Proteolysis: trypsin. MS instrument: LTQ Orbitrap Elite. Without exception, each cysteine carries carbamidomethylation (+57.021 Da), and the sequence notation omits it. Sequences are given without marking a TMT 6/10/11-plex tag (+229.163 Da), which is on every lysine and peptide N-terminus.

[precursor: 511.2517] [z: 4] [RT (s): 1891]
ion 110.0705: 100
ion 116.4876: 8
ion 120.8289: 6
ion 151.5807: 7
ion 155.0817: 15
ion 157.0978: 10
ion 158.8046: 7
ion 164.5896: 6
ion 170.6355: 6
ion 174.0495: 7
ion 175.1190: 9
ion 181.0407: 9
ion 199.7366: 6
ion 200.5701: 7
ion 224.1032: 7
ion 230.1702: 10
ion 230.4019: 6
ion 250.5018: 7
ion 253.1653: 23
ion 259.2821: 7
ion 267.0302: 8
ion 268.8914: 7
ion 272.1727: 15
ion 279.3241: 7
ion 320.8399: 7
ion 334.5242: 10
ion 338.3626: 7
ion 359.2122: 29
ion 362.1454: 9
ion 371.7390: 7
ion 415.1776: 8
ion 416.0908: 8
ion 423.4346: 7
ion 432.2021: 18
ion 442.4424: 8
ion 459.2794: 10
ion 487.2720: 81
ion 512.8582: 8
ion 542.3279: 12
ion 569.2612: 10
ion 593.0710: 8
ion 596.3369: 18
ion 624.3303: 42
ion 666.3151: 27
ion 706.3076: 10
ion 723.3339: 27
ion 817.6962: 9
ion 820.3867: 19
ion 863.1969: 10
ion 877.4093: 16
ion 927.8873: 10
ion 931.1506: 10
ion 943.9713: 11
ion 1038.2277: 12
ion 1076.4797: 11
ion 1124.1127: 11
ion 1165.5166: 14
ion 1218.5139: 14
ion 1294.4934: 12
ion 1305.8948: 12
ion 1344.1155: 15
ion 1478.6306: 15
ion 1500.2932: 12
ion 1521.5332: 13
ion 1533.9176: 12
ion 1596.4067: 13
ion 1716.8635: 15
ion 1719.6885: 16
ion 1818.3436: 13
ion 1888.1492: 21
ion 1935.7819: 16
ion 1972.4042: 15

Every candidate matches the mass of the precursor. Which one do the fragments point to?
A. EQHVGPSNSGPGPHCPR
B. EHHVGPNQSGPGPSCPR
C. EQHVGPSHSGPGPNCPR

Option: A; peptide: EQHVGPSNSGPGPHCPR.

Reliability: 0.99
Fragment matches:
m/z 110.0705: immonium H
m/z 155.0817: int. GP
m/z 157.0978: int. VG
m/z 175.1190: y1
m/z 230.1702: whole tag
m/z 272.1727: y2
m/z 359.2122: b1
m/z 415.1776: y3-NH3
m/z 432.2021: y3
m/z 459.2794: a2
m/z 487.2720: b2
m/z 569.2612: y4
m/z 596.3369: a3
m/z 624.3303: b3
m/z 666.3151: y5
m/z 706.3076: y6-NH3
m/z 723.3339: y6
m/z 820.3867: y7
m/z 877.4093: y8
m/z 1165.5166: y11